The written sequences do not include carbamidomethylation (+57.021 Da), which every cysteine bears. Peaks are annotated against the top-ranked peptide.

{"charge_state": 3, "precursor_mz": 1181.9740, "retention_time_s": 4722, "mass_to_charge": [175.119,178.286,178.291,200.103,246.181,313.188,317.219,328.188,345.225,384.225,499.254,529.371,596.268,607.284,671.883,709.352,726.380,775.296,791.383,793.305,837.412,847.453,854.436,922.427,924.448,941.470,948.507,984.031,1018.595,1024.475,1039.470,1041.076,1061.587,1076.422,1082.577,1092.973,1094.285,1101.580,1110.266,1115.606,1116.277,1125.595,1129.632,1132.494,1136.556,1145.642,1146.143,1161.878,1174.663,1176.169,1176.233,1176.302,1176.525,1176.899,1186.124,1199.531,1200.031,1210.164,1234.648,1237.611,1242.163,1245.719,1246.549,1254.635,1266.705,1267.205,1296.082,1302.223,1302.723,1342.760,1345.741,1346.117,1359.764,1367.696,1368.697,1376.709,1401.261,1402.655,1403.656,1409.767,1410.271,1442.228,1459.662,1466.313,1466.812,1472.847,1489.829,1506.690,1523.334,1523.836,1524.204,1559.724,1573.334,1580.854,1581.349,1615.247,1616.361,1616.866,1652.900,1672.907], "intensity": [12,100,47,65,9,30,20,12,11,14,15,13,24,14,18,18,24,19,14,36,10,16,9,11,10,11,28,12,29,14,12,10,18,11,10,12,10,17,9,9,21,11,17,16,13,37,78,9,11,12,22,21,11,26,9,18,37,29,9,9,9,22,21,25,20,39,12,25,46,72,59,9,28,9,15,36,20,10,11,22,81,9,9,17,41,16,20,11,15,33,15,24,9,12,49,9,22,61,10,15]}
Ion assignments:
- 847.453: y8
- 948.507: y9 +T
- 1061.587: y10 +L
- 1174.663: y11 +L
- 1245.719: y12 +A
- 1342.760: y13 +P
- 671.883: y13++
- 1489.829: y14 +F
- 1652.900: y15 +Y
- 984.031: y18++ +ADK
- 1145.642: y21++ +PIL
- 1210.164: y22++ +E
- 1266.705: y23++ +L
- 1302.223: y24++ +A
- 1345.741: y25++ +S
- 1409.767: y26++ +Q
- 1466.313: y27++ +L
- 1523.334: y28++ +N
- 1580.854: y29++ +D
- 1616.361: y30++ +A
- 1672.907: y31++ +L
- 1115.606: y31+++
- 200.103: b2 +AQ
- 313.188: b3 +L
- 384.225: b4 +A
- 499.254: b5 +D
- 726.380: b7 +NL
- 854.436: b8 +Q
- 941.470: b9 +S
- 1125.595: b11 +AL
- 1254.635: b12 +E
- 1101.580: b20++
- 1242.163: b23++ +PAL
- 1401.261: y26-NH3++
- 596.268: b6-NH3
- 709.352: b7-NH3
- 837.412: b8-NH3
- 924.448: b9-NH3
- 1237.611: b12-NH3
- 1176.302: precursor-NH3+++
- 1146.143: y21++ 13C
- 1267.205: y23++ 13C
- 1302.723: y24++ 13C
- 1466.812: y27++ 13C
- 1523.836: y28++ 13C
- 1616.866: y30++ 13C
Hits:
  AQLADNLQSALEPILADKYFPALLTGEQVSSLK - 0.99
Mods: none; Elemental formula: C160H259N39O51; Calculated monoisotopic mass: 3542.8872 Da; Mass error: +3.7 ppm; Bond coverage: 20 of 32; Source protein: Cytidine deaminase (cdd, Q8X648); Residues: 10-42; Organism: Escherichia coli; Measured neutral mass: 3542.900 Da

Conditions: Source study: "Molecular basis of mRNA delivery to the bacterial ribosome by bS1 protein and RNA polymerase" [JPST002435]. The sample was prepared from Escherichia coli. Conditions of this sample: fraction: peptide SEC fraction 6. The peptides come from proteins digested with trypsin. Instrument = Orbitrap Fusion Lumos; fragmentation = HCD.